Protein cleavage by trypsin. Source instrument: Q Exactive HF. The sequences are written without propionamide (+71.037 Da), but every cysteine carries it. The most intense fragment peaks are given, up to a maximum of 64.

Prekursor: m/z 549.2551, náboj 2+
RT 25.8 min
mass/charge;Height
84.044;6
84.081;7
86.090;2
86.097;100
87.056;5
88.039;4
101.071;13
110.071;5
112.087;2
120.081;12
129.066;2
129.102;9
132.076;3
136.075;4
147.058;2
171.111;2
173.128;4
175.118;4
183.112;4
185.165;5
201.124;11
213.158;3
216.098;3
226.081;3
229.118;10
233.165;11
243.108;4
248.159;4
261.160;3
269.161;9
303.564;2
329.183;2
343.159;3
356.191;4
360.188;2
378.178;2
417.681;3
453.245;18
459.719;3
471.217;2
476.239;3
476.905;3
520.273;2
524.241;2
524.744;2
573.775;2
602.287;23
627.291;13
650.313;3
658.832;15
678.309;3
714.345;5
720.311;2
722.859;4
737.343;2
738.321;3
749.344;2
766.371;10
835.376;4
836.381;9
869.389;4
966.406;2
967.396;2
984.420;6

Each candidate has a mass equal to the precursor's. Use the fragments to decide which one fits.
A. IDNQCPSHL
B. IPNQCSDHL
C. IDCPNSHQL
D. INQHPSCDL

The peptide is IDNQCPSHL (A). Counting the matched b and y ions gives 11 for A, 6 for B, 4 for C and 3 for D.

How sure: near certain, 99%
Peak assignments: 86.097 immonium L/I; 453.245 y4; 627.291 y5; 101.071 immonium Q; 201.124 a2; 229.118 b2; 269.161 y2; 984.420 y8; 84.044 immonium Q-NH3; 87.056 immonium N; 110.071 immonium H; 869.389 y7; 243.108 int. NQ; 356.191 y3; 88.039 immonium D; 343.159 b3; 738.321 y6-NH3; 471.217 b4; 967.396 y8-NH3; 966.406 b8; 737.343 y6-H2O; 378.178 y6(2+)